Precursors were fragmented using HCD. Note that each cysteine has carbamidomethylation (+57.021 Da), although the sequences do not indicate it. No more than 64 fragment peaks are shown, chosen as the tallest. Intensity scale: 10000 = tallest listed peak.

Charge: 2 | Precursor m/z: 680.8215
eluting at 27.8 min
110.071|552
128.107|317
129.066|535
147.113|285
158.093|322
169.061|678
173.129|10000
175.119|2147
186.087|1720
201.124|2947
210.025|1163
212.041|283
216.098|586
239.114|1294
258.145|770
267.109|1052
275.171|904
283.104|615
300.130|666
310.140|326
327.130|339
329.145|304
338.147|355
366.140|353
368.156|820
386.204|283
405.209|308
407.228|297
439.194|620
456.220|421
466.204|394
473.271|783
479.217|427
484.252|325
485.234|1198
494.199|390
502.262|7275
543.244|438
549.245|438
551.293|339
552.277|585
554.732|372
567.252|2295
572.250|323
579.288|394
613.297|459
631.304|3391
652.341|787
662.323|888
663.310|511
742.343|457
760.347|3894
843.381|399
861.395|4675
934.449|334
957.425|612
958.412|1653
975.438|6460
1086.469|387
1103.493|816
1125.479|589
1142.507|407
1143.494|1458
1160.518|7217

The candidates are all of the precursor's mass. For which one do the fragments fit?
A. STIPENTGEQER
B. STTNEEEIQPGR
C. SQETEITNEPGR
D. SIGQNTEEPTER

SIGQNTEEPTER, option D. A count of matched b and y ions gives 1 for A, 1 for B, 2 for C and 12 for D.

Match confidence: very high, 99%
Ions assigned: 173.129: a(2) | 502.262: y(4) | 1160.518: y(10) | 975.438: y(8) | 861.395: y(7) | 760.347: y(6) | 631.304: y(5) | 201.124: b(2) | 175.119: y(1) | 186.087: int(GQ) | 958.412: y(8)-17 | 1143.494: y(10)-17 | 485.234: y(4)-17 | 1103.493: y(9) | 258.145: b(3) | 300.130: int(GQN) | 957.425: y(8)-18 | 216.098: int(NT) | 613.297: y(5)-18 | 742.343: y(6)-18 | 543.244: y(9)-18^2+ | 479.217: y(8)-18^2+ | 1142.507: y(10)-18 | 843.381: y(7)-18 | 1086.469: y(9)-17 | 484.252: y(4)-18 | 572.250: y(10)-17^2+ | 158.093: y(1)-17 | 405.209: y(3) | 386.204: b(4)